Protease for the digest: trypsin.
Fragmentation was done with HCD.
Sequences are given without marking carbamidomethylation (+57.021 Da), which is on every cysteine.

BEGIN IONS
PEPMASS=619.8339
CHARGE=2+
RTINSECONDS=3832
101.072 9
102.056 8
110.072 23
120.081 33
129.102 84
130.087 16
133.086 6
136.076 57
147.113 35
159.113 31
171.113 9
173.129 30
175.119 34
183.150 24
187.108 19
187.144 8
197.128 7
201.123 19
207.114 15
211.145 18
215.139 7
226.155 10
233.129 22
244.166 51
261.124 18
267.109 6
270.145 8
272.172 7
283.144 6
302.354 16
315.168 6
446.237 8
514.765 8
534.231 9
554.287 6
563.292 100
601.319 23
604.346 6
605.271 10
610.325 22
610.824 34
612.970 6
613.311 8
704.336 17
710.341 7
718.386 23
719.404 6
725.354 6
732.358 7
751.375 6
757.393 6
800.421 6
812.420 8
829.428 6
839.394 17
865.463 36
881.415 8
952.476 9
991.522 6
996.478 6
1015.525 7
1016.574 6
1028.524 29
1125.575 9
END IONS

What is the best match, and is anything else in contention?
LPYFNTMKPK
ID confidence: confident, 99%

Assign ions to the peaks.
120.08	imm. F
129.10	y1-H2O
130.09	y1-NH3
136.08	imm. Y
147.11	y1
183.15	a2
211.15	b2
226.16	y2-H2O
233.13	int PY-CO
244.17	y2
261.12	int PY
514.77	y8++
554.29	y9-H2O++
563.29	y9++
604.35	y5
610.82	parent-H2O++
718.39	y6
865.46	y7
1028.52	y8
1125.58	y9

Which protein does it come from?
Cyclin-dependent kinase 12 (CDK12, Q9NYV4), residues 966 to 975 (shared; other genes: 1).

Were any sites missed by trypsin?
Missed cleavages: none.